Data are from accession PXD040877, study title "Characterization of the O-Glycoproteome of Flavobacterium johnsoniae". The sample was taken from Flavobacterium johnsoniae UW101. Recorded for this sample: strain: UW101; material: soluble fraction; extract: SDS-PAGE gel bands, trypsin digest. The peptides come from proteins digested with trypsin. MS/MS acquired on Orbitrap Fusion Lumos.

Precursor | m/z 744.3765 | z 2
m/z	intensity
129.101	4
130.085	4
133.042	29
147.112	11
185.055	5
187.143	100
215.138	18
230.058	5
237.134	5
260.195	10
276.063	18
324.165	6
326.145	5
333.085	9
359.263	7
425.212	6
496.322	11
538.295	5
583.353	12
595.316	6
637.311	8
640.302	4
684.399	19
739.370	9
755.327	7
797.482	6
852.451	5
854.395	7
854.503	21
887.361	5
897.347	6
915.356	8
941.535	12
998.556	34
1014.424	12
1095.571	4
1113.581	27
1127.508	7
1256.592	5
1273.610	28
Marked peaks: {"y1 +K": 147.112, "y2 +L": 260.195, "y3 +V": 359.263, "y4 +H": 496.322, "y5 +S": 583.353, "y6 +T": 684.399, "y7 +L": 797.482, "y8 +G": 854.503, "y9 +S": 941.535, "y10 +G": 998.556, "y11 +D": 1113.581, "y12 +C(cam)": 1273.610, "y12++": 637.311, "b2 +TL": 215.138, "y1-H2O": 129.101, "y1-NH3": 130.085, "y11-H2O": 1095.571, "y12-NH3": 1256.592, "a2": 187.143, "internal HV": 237.134, "internal C(cam)D": 276.063, "internal SHV": 324.165, "internal TSH": 326.145, "internal C(cam)DG": 333.085, "internal TSHV": 425.212, "immonium C(cam)": 133.042}
Proposed peptides:
- TLC(cam)DGSGLTSHVLK [99%]
Chemical formula: C62H106N18O22S
Share of listed intensity explained: 82%
From protein: Virulence factor family protein (Fjoh_3189, A5FF16)
Protein's organism: Flavobacterium johnsoniae